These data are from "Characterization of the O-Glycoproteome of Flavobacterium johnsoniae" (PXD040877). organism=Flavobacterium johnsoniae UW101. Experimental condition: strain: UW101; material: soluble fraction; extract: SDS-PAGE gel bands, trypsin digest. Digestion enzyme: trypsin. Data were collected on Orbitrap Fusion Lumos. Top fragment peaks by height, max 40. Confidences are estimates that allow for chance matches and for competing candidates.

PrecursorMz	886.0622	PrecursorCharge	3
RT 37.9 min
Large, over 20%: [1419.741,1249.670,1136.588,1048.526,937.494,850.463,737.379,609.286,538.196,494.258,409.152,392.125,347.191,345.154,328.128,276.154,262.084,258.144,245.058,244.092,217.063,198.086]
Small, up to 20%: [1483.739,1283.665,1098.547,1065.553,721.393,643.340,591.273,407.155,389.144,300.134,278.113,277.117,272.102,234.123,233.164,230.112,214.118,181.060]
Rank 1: M(ox)NFEYNETQSM(ox)IAQSIKDFAEK
Confidence in the match: 99%
PTMs: oxidation on M1 and oxidation on M11; Chemical formula: C114H174N28O41S2; Bonds covered: 14 of 21; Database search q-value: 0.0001; Taxon: Flavobacterium johnsoniae; Observed mass: 2655.165 Da
Explained peaks: 198.086 [b2-64], 230.112 [int TQ], 244.092 [int NE], 245.058 [b2-17], 258.144 [y2-18], 262.084 [b2], 276.154 [y2], 277.117 [int FE], 278.113 [int YN], 345.154 [b3-64], 347.191 [y3], 389.144 [int EYN-18], 392.125 [b3-17], 407.155 [int EYN], 409.152 [b3], 494.258 [y4], 538.196 [b4], 591.273 [y5-18], 609.286 [y5], 737.379 [y6], 850.463 [y7], 937.494 [y8], 1048.526 [y9-17], 1065.553 [y9], 1136.588 [y10], 1249.670 [y11], 1419.741 [y13-64], 1483.739 [y13]